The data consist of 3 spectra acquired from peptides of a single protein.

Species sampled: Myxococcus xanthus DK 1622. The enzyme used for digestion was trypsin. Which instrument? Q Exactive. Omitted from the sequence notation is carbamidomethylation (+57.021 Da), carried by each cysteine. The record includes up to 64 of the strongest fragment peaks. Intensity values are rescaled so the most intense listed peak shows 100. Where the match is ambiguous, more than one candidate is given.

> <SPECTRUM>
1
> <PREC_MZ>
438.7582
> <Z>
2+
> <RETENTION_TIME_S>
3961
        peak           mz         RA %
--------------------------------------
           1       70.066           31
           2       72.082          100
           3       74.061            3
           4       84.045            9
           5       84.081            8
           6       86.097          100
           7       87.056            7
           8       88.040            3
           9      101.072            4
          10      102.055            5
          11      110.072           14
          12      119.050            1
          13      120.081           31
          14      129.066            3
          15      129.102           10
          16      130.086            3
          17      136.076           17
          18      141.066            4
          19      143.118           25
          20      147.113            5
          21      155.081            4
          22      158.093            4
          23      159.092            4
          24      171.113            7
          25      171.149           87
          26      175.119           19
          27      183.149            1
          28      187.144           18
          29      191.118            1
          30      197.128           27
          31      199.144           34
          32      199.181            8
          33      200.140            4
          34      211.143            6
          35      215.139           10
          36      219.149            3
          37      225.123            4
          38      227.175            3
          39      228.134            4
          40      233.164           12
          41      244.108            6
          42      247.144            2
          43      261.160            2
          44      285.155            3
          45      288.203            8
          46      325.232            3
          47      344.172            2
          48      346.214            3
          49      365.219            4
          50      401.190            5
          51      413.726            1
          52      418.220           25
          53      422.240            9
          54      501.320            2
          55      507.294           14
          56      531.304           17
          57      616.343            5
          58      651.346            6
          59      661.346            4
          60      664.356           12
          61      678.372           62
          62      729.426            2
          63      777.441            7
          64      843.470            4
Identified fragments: y1+ +R at 175.119 | y3+ +GW at 418.220 | y4+ +I at 531.304 | y5+ +F at 678.372 | y6+ +V at 777.441 | b2+ +VV at 199.144 | b3+ +F at 346.214 | y1-NH3+ at 158.093 | y2-NH3+ at 344.172 | y3-NH3+ at 401.190 | y5-NH3+ at 661.346 | a2+ at 171.149 | internal IG-CO at 143.118 | internal IG at 171.113 | internal VF-CO at 219.149 | internal FI-CO at 233.164 | internal GW at 244.108 | internal VF at 247.144 | internal FI at 261.160 | imm(V) at 72.082 | imm(L/I) at 86.097 | imm(F) at 120.081 | imm(W) at 159.092
Sequences that fit:
#1 VVFIGWR 99%

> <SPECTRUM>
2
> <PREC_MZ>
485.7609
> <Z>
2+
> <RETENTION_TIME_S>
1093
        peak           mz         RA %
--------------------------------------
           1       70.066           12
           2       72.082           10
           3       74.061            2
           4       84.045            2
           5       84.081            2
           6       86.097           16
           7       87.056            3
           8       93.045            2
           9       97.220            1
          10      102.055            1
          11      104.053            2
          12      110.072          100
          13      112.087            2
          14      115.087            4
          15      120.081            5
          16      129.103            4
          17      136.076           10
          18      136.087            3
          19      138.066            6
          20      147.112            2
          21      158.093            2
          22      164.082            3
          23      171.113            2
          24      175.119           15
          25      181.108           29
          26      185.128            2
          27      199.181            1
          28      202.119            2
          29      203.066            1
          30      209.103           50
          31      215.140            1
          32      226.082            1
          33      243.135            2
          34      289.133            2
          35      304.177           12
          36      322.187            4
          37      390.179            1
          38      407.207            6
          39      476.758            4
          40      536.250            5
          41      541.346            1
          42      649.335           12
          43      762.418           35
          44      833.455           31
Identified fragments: y1+ +R at 175.119 | y3+ +TM at 407.207 | y4+ +E at 536.250 | y5+ +L at 649.335 | y6+ +L at 762.418 | y7+ +A at 833.455 | b2+ +HA at 209.103 | b3+ +L at 322.187 | y1-NH3+ at 158.093 | y2-NH3+ at 289.133 | y3-NH3+ at 390.179 | b3-H2O+ at 304.177 | a2+ at 181.108 | precursor-H2O++ at 476.758 | internal AL at 185.128 | internal LE-CO at 215.140 | internal LE at 243.135 | imm(T) at 74.061 | imm(E-H2O) at 84.045 | imm(L/I) at 86.097 | imm(E) at 102.055 | imm(M) at 104.053 | imm(H) at 110.072 | imm(R-NH3) at 112.087
Sequences that fit:
#1 HALLETMR 99%

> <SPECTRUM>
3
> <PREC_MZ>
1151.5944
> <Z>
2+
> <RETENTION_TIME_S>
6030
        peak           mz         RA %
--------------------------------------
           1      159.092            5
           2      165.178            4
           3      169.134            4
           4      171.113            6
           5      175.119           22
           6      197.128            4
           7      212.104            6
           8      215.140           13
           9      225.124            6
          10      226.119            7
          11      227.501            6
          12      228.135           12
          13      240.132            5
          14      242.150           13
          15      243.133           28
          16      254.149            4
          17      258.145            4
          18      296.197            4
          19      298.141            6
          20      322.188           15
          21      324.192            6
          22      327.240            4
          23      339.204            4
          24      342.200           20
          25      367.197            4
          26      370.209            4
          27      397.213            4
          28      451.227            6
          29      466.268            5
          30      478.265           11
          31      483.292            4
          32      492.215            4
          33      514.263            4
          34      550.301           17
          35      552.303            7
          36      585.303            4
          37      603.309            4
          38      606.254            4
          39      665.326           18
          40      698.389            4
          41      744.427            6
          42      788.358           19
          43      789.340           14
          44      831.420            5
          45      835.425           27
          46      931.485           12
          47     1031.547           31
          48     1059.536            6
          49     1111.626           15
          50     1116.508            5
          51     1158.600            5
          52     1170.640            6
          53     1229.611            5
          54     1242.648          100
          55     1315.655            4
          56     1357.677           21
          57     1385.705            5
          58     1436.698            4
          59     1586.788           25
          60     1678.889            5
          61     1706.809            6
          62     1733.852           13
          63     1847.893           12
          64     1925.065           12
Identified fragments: y1+ +R at 175.119 | y2+ +F at 322.188 | y3+ +E at 451.227 | y4+ +V at 550.301 | y5+ +D at 665.326 | y7+ +GI at 835.425 | y9+ +PV at 1031.547 | y11+ +PN at 1242.648 | y12+ +D at 1357.677 | y14+ +TQ at 1586.788 | y15+ +F at 1733.852 | y16+ +N at 1847.893 | b2+ +EL at 243.133 | b3+ +V at 342.200 | b2-H2O+ at 225.124 | b3-H2O+ at 324.192 | b5-NH3+ at 552.303 | b6-H2O+ at 698.389 | a2+ at 215.140 | internal PV-CO at 169.134 | internal GI at 171.113 | internal PV at 197.128 | internal PN at 212.104 | internal LN at 228.135 | internal PVG at 254.149
Sequences that fit:
#1 ELVLNFTQDPNPVGIDVEFR 99%

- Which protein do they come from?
  Mechanosensitive ion channel/cyclic nucleotide-binding domain protein (MXAN_2799, Q1D8K7).

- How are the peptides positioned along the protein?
  VVFIGWR (211-217), ELVLNFTQDPNPVGIDVEFR (239-258), HALLETMR (270-277).

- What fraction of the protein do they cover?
  Coverage: 35 of 525 residues, 7%.